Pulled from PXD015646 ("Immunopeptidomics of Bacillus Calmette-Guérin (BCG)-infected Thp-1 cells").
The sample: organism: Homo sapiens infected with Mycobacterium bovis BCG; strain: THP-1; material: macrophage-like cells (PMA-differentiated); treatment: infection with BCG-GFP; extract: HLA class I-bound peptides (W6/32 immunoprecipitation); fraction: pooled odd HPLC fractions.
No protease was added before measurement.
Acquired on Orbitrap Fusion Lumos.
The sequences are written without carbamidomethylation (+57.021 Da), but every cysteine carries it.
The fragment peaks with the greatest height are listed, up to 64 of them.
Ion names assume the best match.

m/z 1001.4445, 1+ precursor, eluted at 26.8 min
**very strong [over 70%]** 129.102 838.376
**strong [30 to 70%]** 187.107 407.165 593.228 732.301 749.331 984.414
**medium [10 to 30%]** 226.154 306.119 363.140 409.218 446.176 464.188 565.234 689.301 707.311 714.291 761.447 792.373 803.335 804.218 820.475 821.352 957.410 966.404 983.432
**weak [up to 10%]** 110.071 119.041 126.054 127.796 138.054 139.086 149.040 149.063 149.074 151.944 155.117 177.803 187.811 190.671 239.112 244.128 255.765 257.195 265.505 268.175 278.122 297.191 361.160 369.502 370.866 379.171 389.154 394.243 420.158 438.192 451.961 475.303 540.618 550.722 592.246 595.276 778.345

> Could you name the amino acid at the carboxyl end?
It is tyrosine (Y).

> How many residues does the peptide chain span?
Peptide length = 9 residues.

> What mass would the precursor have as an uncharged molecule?
Applying (m/z − 1.00728) × 1 yields 1000.437 Da.

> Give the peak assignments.
- 409.22: y3 +RAY
- 595.28: y5 +GE
- 306.12: b3 +[-17.0265]-QGH
- 407.17: b4 +T
- 464.19: b5 +G
- 593.23: b6 +E
- 749.33: b7 +R
- 389.15: b4-H2O
- 446.18: b5-H2O
- 732.30: b7-NH3
- 803.34: b8-NH3
- 278.12: a3
- 379.17: a4
- 565.23: a6
- 983.43: prec-H2O
- 984.41: prec-NH3
- 110.07: imm. H

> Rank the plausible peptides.
[-17.0265]-QGHTGERAY
Estimated confidence: firm, 99%